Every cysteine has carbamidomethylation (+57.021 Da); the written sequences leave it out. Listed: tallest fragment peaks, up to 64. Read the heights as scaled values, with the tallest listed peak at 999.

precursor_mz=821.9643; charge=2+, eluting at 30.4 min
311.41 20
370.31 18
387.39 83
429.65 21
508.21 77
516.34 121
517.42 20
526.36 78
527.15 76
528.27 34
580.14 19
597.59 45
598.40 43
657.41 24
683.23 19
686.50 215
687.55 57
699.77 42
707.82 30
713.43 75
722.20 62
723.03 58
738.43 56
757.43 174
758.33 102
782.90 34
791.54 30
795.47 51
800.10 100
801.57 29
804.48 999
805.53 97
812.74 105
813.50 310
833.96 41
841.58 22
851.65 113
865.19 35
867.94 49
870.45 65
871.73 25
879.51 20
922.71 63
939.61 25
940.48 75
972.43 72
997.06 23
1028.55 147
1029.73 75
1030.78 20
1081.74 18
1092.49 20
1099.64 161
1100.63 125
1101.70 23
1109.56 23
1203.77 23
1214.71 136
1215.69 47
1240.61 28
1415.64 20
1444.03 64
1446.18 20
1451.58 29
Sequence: QATKDAGTIAGLEVLR, 0.99
Modified residues: none
Mass error: +5.5 ppm
Bonds covered: 9 of 15
Peak labels: 387.39 y(3); 516.34 y(4); 686.50 y(6); 757.43 y(7); 870.45 y(8); 1028.55 y(10); 1099.64 y(11); 1214.71 y(12); 1444.03 y(14); 370.31 y(3)-17; 1081.74 y(11)-18; 526.36 b(5)-18; 939.61 b(10)-18; 940.48 b(10)-17; 1109.56 b(12)-18; 812.74 precursor-18(2+); 517.42 y(4) iso1; 687.55 y(6) iso1; 758.33 y(7) iso1; 1029.73 y(10) iso1; 1100.63 y(11) iso1; 1215.69 y(12) iso1

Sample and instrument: The biological material was derived from Trypanosoma brucei. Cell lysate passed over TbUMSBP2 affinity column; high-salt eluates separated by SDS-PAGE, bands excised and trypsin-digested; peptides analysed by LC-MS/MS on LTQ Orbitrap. Experimental condition: material: cell lysate; treatment: affinity pull-down with TbUMSBP2 bait; extract: high-salt eluate, SDS-PAGE gel band, tryptic digest. Digested with trypsin. The fragmentation method was CID, and the measurements were made on LTQ Orbitrap. Fragments were measured at unit resolution, so match them within 0.5 m/z.